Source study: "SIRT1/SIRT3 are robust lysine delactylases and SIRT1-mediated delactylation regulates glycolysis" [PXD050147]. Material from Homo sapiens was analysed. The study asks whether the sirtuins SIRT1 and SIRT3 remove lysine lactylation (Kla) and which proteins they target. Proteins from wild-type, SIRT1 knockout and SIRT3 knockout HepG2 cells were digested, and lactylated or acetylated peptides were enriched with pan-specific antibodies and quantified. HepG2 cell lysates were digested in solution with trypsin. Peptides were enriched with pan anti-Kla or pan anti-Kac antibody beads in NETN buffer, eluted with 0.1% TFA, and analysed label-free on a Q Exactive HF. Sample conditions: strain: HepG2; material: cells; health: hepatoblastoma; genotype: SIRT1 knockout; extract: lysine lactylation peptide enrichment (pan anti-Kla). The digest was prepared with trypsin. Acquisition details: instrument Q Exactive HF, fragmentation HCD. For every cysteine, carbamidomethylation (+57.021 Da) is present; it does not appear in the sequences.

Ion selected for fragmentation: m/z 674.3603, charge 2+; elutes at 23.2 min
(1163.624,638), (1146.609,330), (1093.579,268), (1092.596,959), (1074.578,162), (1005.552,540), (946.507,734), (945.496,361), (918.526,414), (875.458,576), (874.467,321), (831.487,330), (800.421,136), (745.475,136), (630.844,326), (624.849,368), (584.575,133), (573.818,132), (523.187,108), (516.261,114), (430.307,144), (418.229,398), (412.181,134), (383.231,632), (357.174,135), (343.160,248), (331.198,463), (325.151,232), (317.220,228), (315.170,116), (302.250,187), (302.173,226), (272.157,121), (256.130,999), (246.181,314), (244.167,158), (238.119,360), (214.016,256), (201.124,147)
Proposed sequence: SPASSSSK(+72.02)NLAVK
Estimated confidence: 0.90
Mods: lactylation on K8; Chemical formula: C56H98N16O22; Theoretical neutral mass: 1346.7042 Da; Error: +1.4 ppm; Bonds covered: 9 of 12; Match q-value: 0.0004; Protein's organism: Homo sapiens; Observed mass: 1346.706 Da
Labelled peaks:
mz,ion
238.119,b(3)-H2O
246.181,y(2)
256.130,b(3)
317.220,y(3)
325.151,b(4)-H2O
343.160,b(4)
412.181,b(5)-H2O
430.307,y(4)
516.261,b(10) 2+
630.844,y(12) 2+
831.487,y(7)
918.526,y(8)
1005.552,y(9)
1074.578,y(10)-H2O
1092.596,y(10)
1146.609,y(11)-NH3
1163.624,y(11)